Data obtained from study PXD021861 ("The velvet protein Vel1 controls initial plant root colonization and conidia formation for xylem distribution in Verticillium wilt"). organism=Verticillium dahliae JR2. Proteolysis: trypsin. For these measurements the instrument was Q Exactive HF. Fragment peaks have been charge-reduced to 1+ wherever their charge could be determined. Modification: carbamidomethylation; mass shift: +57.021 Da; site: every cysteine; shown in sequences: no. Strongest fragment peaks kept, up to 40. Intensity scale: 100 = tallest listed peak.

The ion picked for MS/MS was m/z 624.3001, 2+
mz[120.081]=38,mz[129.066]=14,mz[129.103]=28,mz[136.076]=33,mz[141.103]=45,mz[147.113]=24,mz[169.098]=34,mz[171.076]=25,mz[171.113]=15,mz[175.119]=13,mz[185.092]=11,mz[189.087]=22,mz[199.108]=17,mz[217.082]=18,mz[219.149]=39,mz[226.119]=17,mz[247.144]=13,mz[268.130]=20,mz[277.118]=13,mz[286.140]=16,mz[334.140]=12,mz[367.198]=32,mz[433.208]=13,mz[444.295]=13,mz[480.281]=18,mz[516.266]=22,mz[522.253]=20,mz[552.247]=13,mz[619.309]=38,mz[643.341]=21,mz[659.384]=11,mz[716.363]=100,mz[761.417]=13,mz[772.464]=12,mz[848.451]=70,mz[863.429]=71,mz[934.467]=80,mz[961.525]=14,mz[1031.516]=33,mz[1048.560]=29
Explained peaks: y1 (147.113) | y3 (367.198) | y4 (480.281) | y5 (643.341) | y7 (863.429) | y8 (934.467) | y9 (1031.516) | y9^2 (516.266) | b2 (217.082) | y1-H2O (129.103) | a2 (189.087) | a3 (286.140) | internal PAG (226.119) | internal PAGYY (552.247) | imm Y (136.076)
Call: TDPAGYYIGYK
Est. probability: 0.99
Not ruled out: -
PTMs: none
Chemical formula: C59H82N12O18
Explained intensity: 41%
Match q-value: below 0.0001
Protein match: Proteasome alpha-type subunits domain-containing protein (BJF96_g7116, A0A2J8BY29)
Protein positions: 152-162